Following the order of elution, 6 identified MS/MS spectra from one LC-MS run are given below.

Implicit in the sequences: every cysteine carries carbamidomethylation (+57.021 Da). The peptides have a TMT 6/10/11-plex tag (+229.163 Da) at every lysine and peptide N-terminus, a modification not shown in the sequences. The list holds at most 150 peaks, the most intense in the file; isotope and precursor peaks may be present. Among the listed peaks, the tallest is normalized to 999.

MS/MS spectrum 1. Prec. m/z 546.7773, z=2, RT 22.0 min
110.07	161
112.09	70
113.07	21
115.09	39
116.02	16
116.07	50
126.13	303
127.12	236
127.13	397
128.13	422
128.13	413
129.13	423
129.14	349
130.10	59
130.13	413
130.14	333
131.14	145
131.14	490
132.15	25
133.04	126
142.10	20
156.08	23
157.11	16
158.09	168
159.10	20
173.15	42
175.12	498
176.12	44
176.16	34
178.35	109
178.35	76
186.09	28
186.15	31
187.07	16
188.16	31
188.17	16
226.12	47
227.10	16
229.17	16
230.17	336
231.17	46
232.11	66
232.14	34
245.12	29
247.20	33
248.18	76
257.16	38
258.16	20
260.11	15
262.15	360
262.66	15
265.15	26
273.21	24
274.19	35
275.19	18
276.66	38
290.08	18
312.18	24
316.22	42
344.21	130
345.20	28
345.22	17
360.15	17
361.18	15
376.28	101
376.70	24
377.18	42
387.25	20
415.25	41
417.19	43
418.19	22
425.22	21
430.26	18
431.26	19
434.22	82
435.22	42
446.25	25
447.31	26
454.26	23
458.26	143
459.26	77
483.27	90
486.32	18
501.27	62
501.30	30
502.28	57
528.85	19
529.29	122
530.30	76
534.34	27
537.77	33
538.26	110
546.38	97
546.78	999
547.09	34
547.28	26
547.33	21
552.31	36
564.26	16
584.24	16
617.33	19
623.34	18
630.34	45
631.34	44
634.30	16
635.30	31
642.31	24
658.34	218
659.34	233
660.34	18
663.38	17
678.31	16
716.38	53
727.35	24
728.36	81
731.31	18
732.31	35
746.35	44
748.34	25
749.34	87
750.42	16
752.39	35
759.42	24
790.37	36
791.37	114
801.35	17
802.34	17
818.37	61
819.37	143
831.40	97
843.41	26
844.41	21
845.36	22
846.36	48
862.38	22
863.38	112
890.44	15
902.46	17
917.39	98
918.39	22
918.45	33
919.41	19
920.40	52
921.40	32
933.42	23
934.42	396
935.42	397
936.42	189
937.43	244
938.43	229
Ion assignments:
ion	m/z
y1+ +R	175.12
y2+ +V	274.19
y3+ +C	434.22
y5+ +AE	634.30
y6+ +N	748.34
b1+ +N	344.21
b2+ +N	458.26
b3+ +A	529.29
b4+ +E	658.34
b5+ +C	818.37
y1-H2O+	157.11
y1-NH3+	158.09
y2-NH3+	257.16
y3-NH3+	417.19
y6-NH3+	731.31
b5-NH3+	801.35
a1+	316.22
a2+	430.26
a3+	501.30
a4+	630.34
a5+	790.37
parent-NH3++	537.77
imm(R-NH3)	112.09
imm(C(cam))	133.04
whole tag	230.17
reporter ion	126.13
reporter ion	127.12
reporter ion	127.13
reporter ion	128.13
reporter ion	128.13
reporter ion	129.13
reporter ion	129.14
reporter ion	130.13
reporter ion	130.14
reporter ion	131.14
reporter ion	131.14
reporter ion 13C	132.15
y1-NH3+ 13C	159.10
y1+ 13C	176.12
whole tag 13C	231.17
b1+ 13C	345.22
y3-NH3+ 13C	418.19
y3+ 13C	435.22
b2+ 13C	459.26
b3+ 13C	530.30
parent-NH3++ 13C	538.26
a4+ 13C	631.34
y5+ 13C	635.30
b4+ 13C	659.34
b4+ 13C2	660.34
y6-NH3+ 13C	732.31
y6+ 13C	749.34
a5+ 13C	791.37
b5-NH3+ 13C	802.34
b5+ 13C	819.37
Match: NNAECVR with an M+1 precursor - 99%
Share of listed intensity explained: 55%
Backbone bonds with an ion: 6 of 6

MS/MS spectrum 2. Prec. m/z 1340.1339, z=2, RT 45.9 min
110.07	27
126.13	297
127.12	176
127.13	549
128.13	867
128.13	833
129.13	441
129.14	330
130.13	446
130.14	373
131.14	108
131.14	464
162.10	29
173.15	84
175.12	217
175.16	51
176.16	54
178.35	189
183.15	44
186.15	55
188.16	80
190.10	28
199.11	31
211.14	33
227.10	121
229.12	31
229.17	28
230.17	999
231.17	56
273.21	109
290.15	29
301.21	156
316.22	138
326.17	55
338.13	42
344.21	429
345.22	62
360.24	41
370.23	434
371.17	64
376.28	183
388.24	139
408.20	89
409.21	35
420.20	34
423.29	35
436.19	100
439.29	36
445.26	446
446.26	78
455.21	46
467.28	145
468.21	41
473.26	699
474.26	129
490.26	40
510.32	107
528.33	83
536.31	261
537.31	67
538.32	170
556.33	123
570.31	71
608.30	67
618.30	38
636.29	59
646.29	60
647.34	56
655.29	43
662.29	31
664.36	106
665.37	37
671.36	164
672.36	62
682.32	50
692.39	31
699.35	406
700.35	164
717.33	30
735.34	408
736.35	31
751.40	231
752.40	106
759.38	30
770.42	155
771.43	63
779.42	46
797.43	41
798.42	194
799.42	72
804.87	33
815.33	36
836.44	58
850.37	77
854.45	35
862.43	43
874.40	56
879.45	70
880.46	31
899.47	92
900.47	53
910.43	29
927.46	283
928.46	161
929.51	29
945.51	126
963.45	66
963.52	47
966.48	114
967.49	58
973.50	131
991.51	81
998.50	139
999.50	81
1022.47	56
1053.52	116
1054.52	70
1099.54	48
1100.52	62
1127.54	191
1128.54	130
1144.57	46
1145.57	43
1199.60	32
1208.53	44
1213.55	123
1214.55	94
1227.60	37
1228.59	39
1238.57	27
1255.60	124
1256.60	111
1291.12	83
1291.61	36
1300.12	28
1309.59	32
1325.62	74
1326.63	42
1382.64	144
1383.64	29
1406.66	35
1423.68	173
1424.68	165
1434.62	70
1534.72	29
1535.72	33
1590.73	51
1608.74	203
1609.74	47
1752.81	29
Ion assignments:
ion	m/z
y1+ +K	376.28
y2+ +C	536.31
y3+ +Q	664.36
y4+ +S	751.40
y5+ +Q	879.45
y6+ +S	966.48
y7+ +S	1053.52
y8+ +C	1213.55
y10+ +PL	1423.68
b1+ +N	344.21
b2+ +E	473.26
b3+ +P	570.31
b4+ +E	699.35
b5+ +V	798.42
b6+ +E	927.46
b7+ +A	998.50
b8+ +E	1127.54
b9+ +Q	1255.60
y3-NH3+	647.34
y5-NH3+	862.43
y10-NH3+	1406.66
y11-NH3+	1534.72
b4-NH3+	682.32
b6-NH3+	910.43
b9-NH3+	1238.57
b12-NH3+	1608.74
a1+	316.22
a2+	445.26
a4+	671.36
a5+	770.42
a6+	899.47
a8+	1099.54
a9+	1227.60
internal PL-CO	183.15
internal EP-CO	199.11
internal PL	211.14
internal EP	227.10
internal EV	229.12
internal PEV	326.17
internal PLC	371.17
internal EPEV	455.21
internal PEVEAE	655.29
whole tag	230.17
reporter ion	126.13
reporter ion	127.12
reporter ion	127.13
reporter ion	128.13
reporter ion	128.13
reporter ion	129.13
reporter ion	129.14
reporter ion	130.13
reporter ion	130.14
reporter ion	131.14
reporter ion	131.14
whole tag 13C	231.17
b1+ 13C	345.22
a2+ 13C	446.26
b2+ 13C	474.26
y2+ 13C	537.31
y3+ 13C	665.37
a4+ 13C	672.36
b4+ 13C	700.35
y4+ 13C	752.40
a5+ 13C	771.43
b5+ 13C	799.42
y5+ 13C	880.46
a6+ 13C	900.47
b6+ 13C	928.46
y6+ 13C	967.49
b7+ 13C	999.50
y7+ 13C	1054.52
b8+ 13C	1128.54
y8+ 13C	1214.55
b9+ 13C	1256.60
y10+ 13C	1424.68
y11-NH3+ 13C	1535.72
b12-NH3+ 13C	1609.74
Match: NEPEVEAEQPLCSSQSQCK with an M+1 precursor - 90%
Share of listed intensity explained: 72%
Backbone bonds with an ion: 17 of 18
Organism: Homo sapiens

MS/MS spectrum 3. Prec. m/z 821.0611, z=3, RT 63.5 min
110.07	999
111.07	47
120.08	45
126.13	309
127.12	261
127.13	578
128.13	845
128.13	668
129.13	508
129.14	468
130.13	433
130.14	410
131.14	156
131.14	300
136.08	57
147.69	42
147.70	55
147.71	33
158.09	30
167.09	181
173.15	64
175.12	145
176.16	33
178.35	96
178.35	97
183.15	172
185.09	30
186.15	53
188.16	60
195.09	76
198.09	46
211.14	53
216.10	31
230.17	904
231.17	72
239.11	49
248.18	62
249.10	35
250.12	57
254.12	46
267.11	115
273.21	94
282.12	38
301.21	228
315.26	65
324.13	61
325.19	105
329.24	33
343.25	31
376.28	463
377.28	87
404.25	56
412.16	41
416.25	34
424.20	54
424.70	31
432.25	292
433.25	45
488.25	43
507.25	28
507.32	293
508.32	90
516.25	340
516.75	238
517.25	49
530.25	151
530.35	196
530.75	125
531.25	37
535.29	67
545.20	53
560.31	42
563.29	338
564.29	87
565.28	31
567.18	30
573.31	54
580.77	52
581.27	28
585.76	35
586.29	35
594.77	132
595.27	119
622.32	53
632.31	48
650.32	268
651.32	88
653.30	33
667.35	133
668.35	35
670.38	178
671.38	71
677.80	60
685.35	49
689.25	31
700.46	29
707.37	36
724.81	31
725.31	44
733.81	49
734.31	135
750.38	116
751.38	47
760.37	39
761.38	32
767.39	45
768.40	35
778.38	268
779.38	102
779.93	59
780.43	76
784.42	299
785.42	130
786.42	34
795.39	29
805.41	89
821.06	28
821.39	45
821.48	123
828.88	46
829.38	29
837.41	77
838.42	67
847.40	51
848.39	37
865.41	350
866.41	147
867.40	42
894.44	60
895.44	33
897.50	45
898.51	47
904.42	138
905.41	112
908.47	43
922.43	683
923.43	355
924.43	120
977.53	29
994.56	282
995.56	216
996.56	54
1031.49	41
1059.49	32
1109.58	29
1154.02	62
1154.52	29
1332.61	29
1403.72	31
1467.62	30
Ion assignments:
ion	m/z
y1+ +K	376.28
y2+ +M	507.32
y3+ +Y	670.38
y4+ +N	784.42
y5+ +I	897.50
y6+ +P	994.56
y7+ +D	1109.58
b1+ +A	301.21
b2+ +M	432.25
b3+ +M	563.29
b4+ +S	650.32
b5+ +Q	778.38
b6+ +S	865.41
b7+ +G	922.43
b8+ +H	1059.49
b8++	530.25
b9++ +E	594.77
b11++ +YD	733.81
y4-NH3+	767.39
y6-NH3+	977.53
b4-H2O+	632.31
b5-H2O+	760.37
b6-H2O+	847.40
b7-H2O+	904.42
b7-NH3+	905.41
b9-H2O++	585.76
b11-H2O++	724.81
a1+	273.21
a2+	404.25
a3+	535.29
a4+	622.32
a5+	750.38
a6+	837.41
a7+	894.44
a8+	1031.49
internal GH-CO	167.09
internal PI-CO	183.15
internal GH	195.09
internal SQ-H2O	198.09
internal PI	211.14
internal SQ	216.10
internal HE-CO	239.11
internal HE-H2O	249.10
internal HE	267.11
internal SGH	282.12
internal GHE	324.13
internal PIN	325.19
internal PINY	488.25
internal HEYD	545.20
imm(H)	110.07
imm(Y)	136.08
whole tag	230.17
reporter ion	126.13
reporter ion	127.12
reporter ion	127.13
reporter ion	128.13
reporter ion	128.13
reporter ion	129.13
reporter ion	129.14
reporter ion	130.13
reporter ion	130.14
reporter ion	131.14
reporter ion	131.14
imm(H) 13C	111.07
whole tag 13C	231.17
y1+ 13C	377.28
b2+ 13C	433.25
y2+ 13C	508.32
b8++ 13C	530.75
b8++ 13C2	531.25
b3+ 13C	564.29
b9++ 13C	595.27
b4+ 13C	651.32
y3+ 13C	671.38
b11-H2O++ 13C	725.31
b11++ 13C	734.31
a5+ 13C	751.38
y4-NH3+ 13C	768.40
b5+ 13C	779.38
y4+ 13C	785.42
y4+ 13C2	786.42
a6+ 13C	838.42
b6+ 13C	866.41
a7+ 13C	895.44
y5+ 13C	898.51
b7+ 13C	923.43
b7+ 13C2	924.43
y6+ 13C	995.56
y6+ 13C2	996.56
Match: AMMSQSGHEYDPINYMK with an M+1 precursor - 99%
Share of listed intensity explained: 81%
Backbone bonds with an ion: 16 of 16

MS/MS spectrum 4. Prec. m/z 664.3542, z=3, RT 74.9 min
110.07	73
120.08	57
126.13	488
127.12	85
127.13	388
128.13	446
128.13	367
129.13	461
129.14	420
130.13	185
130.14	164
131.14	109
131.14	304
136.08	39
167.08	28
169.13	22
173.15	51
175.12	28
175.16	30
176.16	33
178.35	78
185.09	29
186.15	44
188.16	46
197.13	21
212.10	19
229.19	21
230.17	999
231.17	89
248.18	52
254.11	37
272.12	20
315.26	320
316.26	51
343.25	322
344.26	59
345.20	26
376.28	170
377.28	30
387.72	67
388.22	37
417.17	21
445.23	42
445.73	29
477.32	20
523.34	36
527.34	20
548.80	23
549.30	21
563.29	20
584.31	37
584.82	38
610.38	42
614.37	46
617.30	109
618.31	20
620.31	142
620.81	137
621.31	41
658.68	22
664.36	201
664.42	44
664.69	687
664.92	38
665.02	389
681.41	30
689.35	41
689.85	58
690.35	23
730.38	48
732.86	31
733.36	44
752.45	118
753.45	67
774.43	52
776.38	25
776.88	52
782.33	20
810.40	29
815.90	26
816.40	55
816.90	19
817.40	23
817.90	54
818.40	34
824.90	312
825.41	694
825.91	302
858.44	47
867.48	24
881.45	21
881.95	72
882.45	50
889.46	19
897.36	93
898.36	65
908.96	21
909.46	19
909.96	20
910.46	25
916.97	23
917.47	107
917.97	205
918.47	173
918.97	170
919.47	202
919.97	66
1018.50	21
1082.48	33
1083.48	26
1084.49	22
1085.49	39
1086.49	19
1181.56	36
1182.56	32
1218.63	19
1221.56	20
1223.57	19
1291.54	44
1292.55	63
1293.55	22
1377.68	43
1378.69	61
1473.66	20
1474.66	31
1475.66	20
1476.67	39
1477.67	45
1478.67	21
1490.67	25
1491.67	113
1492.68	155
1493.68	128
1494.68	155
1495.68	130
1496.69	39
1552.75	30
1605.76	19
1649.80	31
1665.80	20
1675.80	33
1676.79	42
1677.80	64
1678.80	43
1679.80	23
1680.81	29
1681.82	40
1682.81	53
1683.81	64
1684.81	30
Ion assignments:
ion	m/z
y1+ +K	376.28
y2+ +F	523.34
y3+ +S	610.38
y4+ +A	681.41
y5+ +A	752.45
y6+ +D(+21.98)	889.46
y6++	445.23
y7+ +E	1018.50
y8+ +Y	1181.56
y10+ +PV	1377.68
y10++	689.35
y11++ +S	732.86
y12++ +S	776.38
y13++ +P	824.90
b1+ +L	343.25
b3+ +PS	527.34
b4+ +S	614.37
y13-H2O++	815.90
a1+	315.26
parent-NH3+++	658.68
parent+++	664.36
internal PSS-H2O	254.11
internal PSS	272.12
imm(F)	120.08
imm(Y)	136.08
whole tag	230.17
reporter ion	126.13
reporter ion	127.12
reporter ion	127.13
reporter ion	128.13
reporter ion	128.13
reporter ion	129.13
reporter ion	129.14
reporter ion	130.13
reporter ion	130.14
reporter ion	131.14
reporter ion	131.14
whole tag 13C	231.17
a1+ 13C	316.26
b1+ 13C	344.26
y1+ 13C	377.28
y6++ 13C	445.73
y10++ 13C	689.85
y10++ 13C2	690.35
y11++ 13C	733.36
y5+ 13C	753.45
y8+ 13C	1182.56
y10+ 13C	1378.69
Match: LPSSPVYEDAASFK plus a sodium ion in place of a proton (+21.982 Da), site not determined - 90%
Organism: Homo sapiens

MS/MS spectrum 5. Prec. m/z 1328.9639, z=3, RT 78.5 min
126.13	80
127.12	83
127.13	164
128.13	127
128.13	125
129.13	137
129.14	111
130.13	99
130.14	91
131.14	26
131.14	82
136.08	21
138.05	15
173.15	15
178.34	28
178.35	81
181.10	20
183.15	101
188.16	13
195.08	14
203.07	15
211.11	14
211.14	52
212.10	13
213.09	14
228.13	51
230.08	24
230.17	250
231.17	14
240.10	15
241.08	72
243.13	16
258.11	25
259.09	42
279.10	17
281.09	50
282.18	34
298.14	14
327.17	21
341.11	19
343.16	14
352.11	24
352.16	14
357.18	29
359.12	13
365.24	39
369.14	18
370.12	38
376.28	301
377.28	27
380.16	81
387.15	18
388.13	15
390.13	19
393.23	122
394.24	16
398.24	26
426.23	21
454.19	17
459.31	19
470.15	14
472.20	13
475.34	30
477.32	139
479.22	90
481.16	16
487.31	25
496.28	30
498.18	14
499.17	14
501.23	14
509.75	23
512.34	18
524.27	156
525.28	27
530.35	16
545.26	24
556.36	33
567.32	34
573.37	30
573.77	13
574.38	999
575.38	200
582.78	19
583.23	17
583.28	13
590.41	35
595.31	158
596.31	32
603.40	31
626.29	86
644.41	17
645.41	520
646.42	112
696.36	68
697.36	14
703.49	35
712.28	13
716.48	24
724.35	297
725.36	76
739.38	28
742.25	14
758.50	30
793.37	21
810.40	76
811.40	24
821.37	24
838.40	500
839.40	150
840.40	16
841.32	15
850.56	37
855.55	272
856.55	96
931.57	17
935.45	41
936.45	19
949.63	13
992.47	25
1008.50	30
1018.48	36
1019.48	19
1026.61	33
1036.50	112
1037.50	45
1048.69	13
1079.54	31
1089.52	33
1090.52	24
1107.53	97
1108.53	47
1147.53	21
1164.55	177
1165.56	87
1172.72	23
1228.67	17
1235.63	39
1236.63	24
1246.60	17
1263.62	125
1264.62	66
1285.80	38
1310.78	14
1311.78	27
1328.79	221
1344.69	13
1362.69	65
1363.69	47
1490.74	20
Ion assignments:
ion	m/z
y1+ +K	376.28
y2+ +T	477.32
y3+ +P	574.38
y4+ +A	645.41
y5+ +I	758.50
y6+ +P	855.55
y8+ +GN	1026.61
y10+ +SD	1228.67
b1+ +Y	393.23
b2+ +M	524.27
b3+ +A	595.31
b4+ +E	724.35
b5+ +N	838.40
b6+ +P	935.45
b7+ +T	1036.50
b8+ +A	1107.53
b9+ +G	1164.55
b10+ +V	1263.62
b11+ +V	1362.69
b12+ +Q	1490.74
y2-H2O+	459.31
y3-H2O+	556.36
b5-NH3+	821.37
b7-H2O+	1018.48
b8-H2O+	1089.52
b9-NH3+	1147.53
b10-NH3+	1246.60
a1+	365.24
a2+	496.28
a3+	567.32
a4+	696.36
a5+	810.40
a7+	1008.50
a8+	1079.54
a10+	1235.63
internal PI-CO	183.15
internal DS	203.07
internal PI	211.14
internal NP	212.10
internal VQ	228.13
internal DN	230.08
internal QE-H2O	240.10
internal EE-H2O	241.08
internal LE	243.13
internal QE	258.11
internal EE	259.09
internal YD	279.10
internal PIA	282.18
internal PTAG	327.17
internal EDN-H2O	341.11
internal DNL	343.16
internal VQE	357.18
internal EDN	359.12
internal QEE-H2O	369.14
internal EEE-H2O	370.12
internal QEE	387.15
internal EEE	388.13
internal PTAGV	426.23
internal EDNL	472.20
internal YDSD	481.16
imm(Y)	136.08
whole tag	230.17
reporter ion	126.13
reporter ion	127.12
reporter ion	127.13
reporter ion	128.13
reporter ion	128.13
reporter ion	129.13
reporter ion	129.14
reporter ion	130.13
reporter ion	130.14
reporter ion	131.14
reporter ion	131.14
whole tag 13C	231.17
y1+ 13C	377.28
b1+ 13C	394.24
b2+ 13C	525.28
y3+ 13C	575.38
b3+ 13C	596.31
y4+ 13C	646.42
a4+ 13C	697.36
b4+ 13C	725.36
a5+ 13C	811.40
b5+ 13C	839.40
b5+ 13C2	840.40
y6+ 13C	856.55
b6+ 13C	936.45
b7-H2O+ 13C	1019.48
b7+ 13C	1037.50
b8-H2O+ 13C	1090.52
b8+ 13C	1108.53
b9+ 13C	1165.56
a10+ 13C	1236.63
b10+ 13C	1264.62
b11+ 13C	1363.69
Match: YMAENPTAGVVQEEEEDNLEYDSDGNPIAPTK with an M+1 precursor - 95%
Share of listed intensity explained: 83%
Backbone bonds with an ion: 20 of 31
Organism: Homo sapiens

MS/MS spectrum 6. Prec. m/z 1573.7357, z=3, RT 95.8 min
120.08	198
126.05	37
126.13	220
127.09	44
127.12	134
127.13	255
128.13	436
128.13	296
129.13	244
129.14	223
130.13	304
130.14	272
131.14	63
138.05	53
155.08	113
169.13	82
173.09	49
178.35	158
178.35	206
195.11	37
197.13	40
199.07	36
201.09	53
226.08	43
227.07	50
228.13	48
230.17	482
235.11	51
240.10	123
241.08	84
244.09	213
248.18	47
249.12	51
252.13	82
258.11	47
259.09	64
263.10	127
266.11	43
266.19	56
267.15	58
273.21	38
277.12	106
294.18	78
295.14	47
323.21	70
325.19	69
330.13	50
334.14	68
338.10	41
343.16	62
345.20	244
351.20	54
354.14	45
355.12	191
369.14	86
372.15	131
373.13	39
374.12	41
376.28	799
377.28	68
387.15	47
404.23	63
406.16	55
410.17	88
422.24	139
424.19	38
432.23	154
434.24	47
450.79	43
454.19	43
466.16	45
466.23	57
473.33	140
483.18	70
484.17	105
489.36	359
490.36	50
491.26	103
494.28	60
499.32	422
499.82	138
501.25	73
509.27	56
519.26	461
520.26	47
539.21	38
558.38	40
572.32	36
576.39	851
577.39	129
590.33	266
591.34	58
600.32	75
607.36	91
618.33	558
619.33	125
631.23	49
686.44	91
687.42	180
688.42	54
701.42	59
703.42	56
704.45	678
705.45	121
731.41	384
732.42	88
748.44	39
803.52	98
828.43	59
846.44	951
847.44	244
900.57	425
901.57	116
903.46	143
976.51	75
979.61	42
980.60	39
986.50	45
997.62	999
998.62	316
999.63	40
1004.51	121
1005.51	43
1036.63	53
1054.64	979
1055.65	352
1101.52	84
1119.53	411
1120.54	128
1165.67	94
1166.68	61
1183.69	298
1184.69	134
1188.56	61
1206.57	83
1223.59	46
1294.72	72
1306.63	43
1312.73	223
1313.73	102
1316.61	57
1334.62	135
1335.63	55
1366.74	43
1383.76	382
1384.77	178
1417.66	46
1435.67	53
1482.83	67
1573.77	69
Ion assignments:
ion	m/z
y1+ +K	376.28
y2+ +L	489.36
y3+ +S	576.39
y4+ +Q	704.45
y5+ +V	803.52
y6+ +P	900.57
y6++	450.79
y7+ +P	997.62
y7++	499.32
y8+ +G	1054.64
y9+ +E	1183.69
y10+ +E	1312.73
y11+ +A	1383.76
y12+ +V	1482.83
b1+ +D	345.20
b2+ +S	432.23
b3+ +S	519.26
b4+ +V	618.33
b5+ +L	731.41
b6+ +D	846.44
b7+ +G	903.46
b8+ +T	1004.51
b9+ +D	1119.53
b10+ +S	1206.57
b11+ +Q	1334.62
b12+ +T	1435.67
y3-H2O+	558.38
y4-H2O+	686.44
y4-NH3+	687.42
y7-H2O+	979.61
y8-H2O+	1036.63
y9-H2O+	1165.67
y10-H2O+	1294.72
y11-NH3+	1366.74
b3-H2O+	501.25
b4-H2O+	600.32
b6-H2O+	828.43
b8-H2O+	986.50
b9-H2O+	1101.52
b10-H2O+	1188.56
b11-H2O+	1316.61
b12-H2O+	1417.66
a2+	404.23
a3+	491.26
a4+	590.33
a5+	703.42
a8+	976.51
a11+	1306.63
internal GP-CO	127.09
internal GP	155.08
internal PV-CO	169.13
internal EA-CO	173.09
internal PP	195.11
internal PV	197.13
internal EA	201.09
internal QV	228.13
internal FD-CO	235.11
internal EQ-H2O	240.10
internal EE-H2O	241.08
internal QD	244.09
internal FE-CO	249.12
internal GPP	252.13
internal EQ	258.11
internal EE	259.09
internal FD	263.10
internal FF-CO	267.15
internal FE	277.12
internal PPV	294.18
internal FF	295.14
internal PVQ	325.19
internal EEA	330.13
internal AFD	334.14
internal DQV	343.16
internal GPPV	351.20
internal EQD-H2O	355.12
internal EEQ-H2O	369.14
internal QDQ	372.15
internal EQD	373.13
internal DEE	374.12
internal EEQ	387.15
internal FEE	406.16
internal FDF	410.17
internal PPVQ	422.24
internal FFE	424.19
internal PPVQS	509.27
internal DFFE	539.21
imm(F)	120.08
whole tag	230.17
reporter ion	126.13
reporter ion	127.12
reporter ion	127.13
reporter ion	128.13
reporter ion	128.13
reporter ion	129.13
reporter ion	129.14
reporter ion	130.13
reporter ion	130.14
reporter ion	131.14
y1+ 13C	377.28
y2+ 13C	490.36
y7++ 13C	499.82
b3+ 13C	520.26
y3+ 13C	577.39
a4+ 13C	591.34
b4+ 13C	619.33
y4-NH3+ 13C	688.42
y4+ 13C	705.45
b5+ 13C	732.42
b6+ 13C	847.44
y6+ 13C	901.57
y7-H2O+ 13C	980.60
y7+ 13C	998.62
y7+ 13C2	999.63
b8+ 13C	1005.51
y8+ 13C	1055.65
b9+ 13C	1120.54
y9-H2O+ 13C	1166.68
y9+ 13C	1184.69
y10+ 13C	1313.73
b11+ 13C	1335.63
y11+ 13C	1384.77
Match: DSSVLDGTDSQTGNDEEAFDFFEEQDQVAEEGPPVQSLK with an M+1 precursor - 90%
Share of listed intensity explained: 92%
Backbone bonds with an ion: 24 of 38
Organism: Homo sapiens

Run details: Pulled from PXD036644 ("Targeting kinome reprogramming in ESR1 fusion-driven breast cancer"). Species in the dataset: Homo sapiens and Mus musculus. Sample conditions: material: patient-derived xenograft tumor; clinical group: ER-positive breast cancer; fraction: 05. Proteins were cut into peptides with trypsin. Instrument: LTQ Orbitrap; fragmentation: HCD.